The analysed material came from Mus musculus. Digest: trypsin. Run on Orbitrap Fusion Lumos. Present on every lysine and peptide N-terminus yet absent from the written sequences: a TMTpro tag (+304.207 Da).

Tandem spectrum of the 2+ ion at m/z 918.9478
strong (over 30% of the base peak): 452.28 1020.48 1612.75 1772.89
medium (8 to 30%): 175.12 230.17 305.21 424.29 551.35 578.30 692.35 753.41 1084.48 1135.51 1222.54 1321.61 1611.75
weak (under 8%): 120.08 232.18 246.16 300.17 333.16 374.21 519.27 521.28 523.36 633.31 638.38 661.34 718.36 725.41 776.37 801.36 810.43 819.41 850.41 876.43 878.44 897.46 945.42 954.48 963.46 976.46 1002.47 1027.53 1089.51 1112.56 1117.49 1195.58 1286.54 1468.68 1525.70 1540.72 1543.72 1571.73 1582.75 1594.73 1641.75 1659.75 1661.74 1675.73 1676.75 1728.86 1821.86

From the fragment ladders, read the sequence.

Precursor at m/z 918.9478 and 2+, hence neutral mass 1835.881 Da.

y ladder from the C-terminus, baseline water + proton = 19.018:
y1 175.12: +156.10 = R
y2 246.16: +71.04 = A
y3 374.21: +128.05 = Q
y4 521.28: +147.07 = F
y5 578.30: +57.02 = G
y 1084.48: +506.18 = a stretch that the mass alone does not identify
y 1286.54: +202.06 = a gap that may be A + M, or C + V, or D + S (this step gives no order)
From the final y ion to the full peptide (MH+): 550.35 = a gap that may be F + V, after taking off the terminal +304.21 (this step gives no order)

From the N-terminus, the b series, with one proton (1.007) as its origin:
b1 452.28: +451.27 = F with the terminal +304.21
b2 551.35: +99.07 = V
b3 638.38: +87.03 = S
b4 753.41: +115.03 = D
b5 810.43: +57.02 = G
b6 897.46: +87.03 = S
b7 954.48: +57.02 = G
b9 1112.56: +158.08 = a gap that may be A + S, or G + T (this step gives no order)

Between the cleavages of b 1112.56 and y 578.30, by the precursor mass: 147.04 = M(+15.99)

These steps get as far as FVSDGSG<gap 158.08>M(ox)GFQAR, leaving the gaps open.

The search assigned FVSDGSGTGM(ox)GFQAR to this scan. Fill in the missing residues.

- TG: calculated 158.069, observed 158.08
Calculated mass 1835.880 Da; observed 1835.881 Da.

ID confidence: near certain
Ion assignments:
immonium F 120.08
y1 175.12
y2 246.16
tag ion 305.21
int. GFQ 333.16
y3 374.21
a1 424.29
b1 452.28
y4 521.28
a2 523.36
b2 551.35
y5 578.30
b3 638.38
y6-64 661.34
y7-64 718.36
a4 725.41
b4 753.41
b5 810.43
y8-64 819.41
y9-64 876.43
b6 897.46
b7 954.48
y10-64 963.46
y11-64 1020.48
y11 1084.48
b9 1112.56
y12-64 1135.51
y13-64 1222.54
y13 1286.54
y14-64 1321.61